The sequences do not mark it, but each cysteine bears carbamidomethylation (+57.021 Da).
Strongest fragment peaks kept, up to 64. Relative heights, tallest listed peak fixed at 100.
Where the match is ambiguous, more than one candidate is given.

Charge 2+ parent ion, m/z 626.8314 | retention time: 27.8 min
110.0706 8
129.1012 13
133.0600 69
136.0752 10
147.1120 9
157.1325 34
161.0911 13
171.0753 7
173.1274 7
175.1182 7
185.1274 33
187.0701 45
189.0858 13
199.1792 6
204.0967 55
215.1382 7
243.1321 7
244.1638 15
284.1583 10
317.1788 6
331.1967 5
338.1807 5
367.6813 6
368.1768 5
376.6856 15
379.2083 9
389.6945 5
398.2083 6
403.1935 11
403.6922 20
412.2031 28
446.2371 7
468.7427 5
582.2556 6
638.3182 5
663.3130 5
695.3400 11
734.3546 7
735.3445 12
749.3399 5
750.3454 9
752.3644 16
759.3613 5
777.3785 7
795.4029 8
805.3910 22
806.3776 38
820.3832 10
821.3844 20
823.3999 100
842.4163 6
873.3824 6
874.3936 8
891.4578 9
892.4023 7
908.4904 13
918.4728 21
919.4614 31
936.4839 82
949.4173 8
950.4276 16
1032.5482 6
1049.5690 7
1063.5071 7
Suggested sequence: QLHGTTNALIAN
P(correct): 95%
Mods: none | Elemental formula: C53H89N17O18 | Calculated mass: 1251.6571 Da | Precursor error: -7.1 ppm | Intensity explained: 70% | Bond coverage: 7 of 11 | Observed mass: 1251.648 Da
Assignments: imm(H) 110.0706 | y1+ 133.0600 | AL-CO internal 157.1325 | AL internal 185.1274 | y2-NH3+ 187.0701 | y2+ 204.0967 | y3+ 317.1788 | b7-H2O++ 367.6813 | b7-NH3++ 368.1768 | b7++ 376.6856 | b3+ 379.2083 | b8-NH3++ 403.6922 | b8++ 412.2031 | b9++ 468.7427 | b6+ 638.3182 | b7-H2O+ 734.3546 | b7-NH3+ 735.3445 | b7+ 752.3644 | a8+ 795.4029 | b8-H2O+ 805.3910 | b8-NH3+ 806.3776 | b8+ 823.3999 | a9+ 908.4904 | b9-H2O+ 918.4728 | b9-NH3+ 919.4614 | b9+ 936.4839 | b10-NH3+ 1032.5482 | b10+ 1049.5690

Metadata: Protein digestion was performed with trypsin. Instrument: Orbitrap Exploris 480, HCD.